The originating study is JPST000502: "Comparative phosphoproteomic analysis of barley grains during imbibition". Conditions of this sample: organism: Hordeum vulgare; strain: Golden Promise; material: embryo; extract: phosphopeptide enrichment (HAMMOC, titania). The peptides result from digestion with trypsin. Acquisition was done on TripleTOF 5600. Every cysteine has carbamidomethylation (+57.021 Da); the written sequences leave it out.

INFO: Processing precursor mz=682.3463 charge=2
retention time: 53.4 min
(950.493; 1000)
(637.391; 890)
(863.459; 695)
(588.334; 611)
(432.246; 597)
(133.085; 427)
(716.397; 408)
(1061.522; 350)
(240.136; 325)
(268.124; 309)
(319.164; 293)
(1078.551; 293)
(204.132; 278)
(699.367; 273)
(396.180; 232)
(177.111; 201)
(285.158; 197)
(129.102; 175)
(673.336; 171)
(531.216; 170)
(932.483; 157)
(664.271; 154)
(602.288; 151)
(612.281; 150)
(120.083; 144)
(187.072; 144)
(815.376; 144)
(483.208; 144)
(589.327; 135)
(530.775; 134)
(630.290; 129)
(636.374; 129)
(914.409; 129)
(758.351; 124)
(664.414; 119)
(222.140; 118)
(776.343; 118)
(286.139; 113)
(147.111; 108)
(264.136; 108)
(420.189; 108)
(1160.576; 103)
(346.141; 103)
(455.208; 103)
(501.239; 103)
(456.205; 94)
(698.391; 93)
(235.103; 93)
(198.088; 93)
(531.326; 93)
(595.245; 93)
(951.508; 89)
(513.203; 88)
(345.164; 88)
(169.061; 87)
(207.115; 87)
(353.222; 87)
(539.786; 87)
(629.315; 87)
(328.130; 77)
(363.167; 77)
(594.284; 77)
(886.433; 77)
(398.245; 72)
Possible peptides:
1. EGVQSFQGVLDGK | 0.99
Explained intensity: 60%; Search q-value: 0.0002; Order taken from the database: E1-G2, G8-V9
Assignments:
950.493,y9+
863.459,y8+
588.334,y6+
432.246,y4+
716.397,y7+
1061.522,y10-NH3+
268.124,b3-H2O+
319.164,y3+
1078.551,y10+
204.132,y2+
699.367,y7-NH3+
396.180,b4-H2O+
129.102,y1-H2O+
673.336,prec-H2O++
932.483,y9-H2O+
120.083,F immonium
187.072,b2+
815.376,b8-H2O+
530.775,y10-H2O++
630.290,b6-H2O+
758.351,b7-H2O+
776.343,b7+
286.139,b3+
147.111,y1+
420.189,int. SFQG
1160.576,b11+
501.239,b5+
698.391,y7-H2O+
169.061,b2-H2O+
539.786,y10++
363.167,int. QSF